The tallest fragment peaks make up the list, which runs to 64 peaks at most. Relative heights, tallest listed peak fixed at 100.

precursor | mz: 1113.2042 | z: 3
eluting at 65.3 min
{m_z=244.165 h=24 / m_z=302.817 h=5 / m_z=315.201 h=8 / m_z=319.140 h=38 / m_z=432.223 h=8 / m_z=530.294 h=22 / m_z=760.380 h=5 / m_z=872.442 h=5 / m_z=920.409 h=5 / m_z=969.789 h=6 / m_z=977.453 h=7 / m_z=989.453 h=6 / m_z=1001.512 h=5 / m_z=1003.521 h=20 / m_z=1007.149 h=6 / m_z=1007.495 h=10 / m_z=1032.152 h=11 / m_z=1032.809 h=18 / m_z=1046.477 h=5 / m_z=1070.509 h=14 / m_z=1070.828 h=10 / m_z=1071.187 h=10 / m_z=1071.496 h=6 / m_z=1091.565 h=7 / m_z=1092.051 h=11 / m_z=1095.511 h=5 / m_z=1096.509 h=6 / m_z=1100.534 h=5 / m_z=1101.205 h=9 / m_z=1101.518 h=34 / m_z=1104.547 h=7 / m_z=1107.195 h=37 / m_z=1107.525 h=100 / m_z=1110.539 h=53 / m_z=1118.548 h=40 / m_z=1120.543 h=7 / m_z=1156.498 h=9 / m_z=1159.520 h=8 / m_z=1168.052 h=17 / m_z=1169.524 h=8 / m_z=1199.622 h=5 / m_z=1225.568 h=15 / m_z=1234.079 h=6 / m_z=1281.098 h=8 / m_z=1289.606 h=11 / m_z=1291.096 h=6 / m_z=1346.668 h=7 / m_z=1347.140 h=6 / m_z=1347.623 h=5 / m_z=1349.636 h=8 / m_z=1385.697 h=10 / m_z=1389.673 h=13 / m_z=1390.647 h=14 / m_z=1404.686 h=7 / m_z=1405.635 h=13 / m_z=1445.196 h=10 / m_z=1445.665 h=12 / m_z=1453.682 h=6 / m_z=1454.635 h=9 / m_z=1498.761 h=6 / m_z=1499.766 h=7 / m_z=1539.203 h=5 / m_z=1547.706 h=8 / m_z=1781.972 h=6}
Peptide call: NGFIQSLKDDPSQSANVLGEAQKLNDSQAPK with a calcium ion in place of two protons (+37.947 Da) (unlocalised)
Estimated probability: 90%
Protein's organism: Staphylococcus aureus
Fragment annotation: [(244.165, "y2"), (315.201, "y3"), (319.140, "b3"), (432.223, "b4"), (530.294, "y5"), (872.442, "y8"), (920.409, "b17²⁺"), (1003.521, "b9"), (1091.565, "y21²⁺"), (1096.509, "b21-H2O²⁺"), (1107.195, "parent-H2O³⁺"), (1107.525, "parent-NH3³⁺"), (1156.498, "b10"), (1159.520, "y22-NH3²⁺"), (1168.052, "y22²⁺"), (1169.524, "b22²⁺"), (1199.622, "y11"), (1225.568, "y23²⁺"), (1281.098, "b24-H2O²⁺"), (1289.606, "y24²⁺"), (1347.140, "b25²⁺"), (1385.697, "y13"), (1389.673, "y26²⁺"), (1404.686, "b26²⁺"), (1445.196, "y27-NH3²⁺"), (1453.682, "y27²⁺"), (1498.761, "y14"), (1499.766, "y14 iso1"), (1539.203, "b29-NH3²⁺"), (1547.706, "b29²⁺")]

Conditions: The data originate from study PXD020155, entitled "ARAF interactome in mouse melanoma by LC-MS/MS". The analysed material came from Mus musculus. The sample: strain: NRAS-mutated mouse melanoma cells; material: cultured melanoma cells; medium: HAM F-12 with 10% fetal bovine serum; extract: anti-ARAF immunoprecipitation, on-bead tryptic digest. Peptides were produced with trypsin as the protease. How were the spectra acquired? On Q Exactive HF-X, using HCD.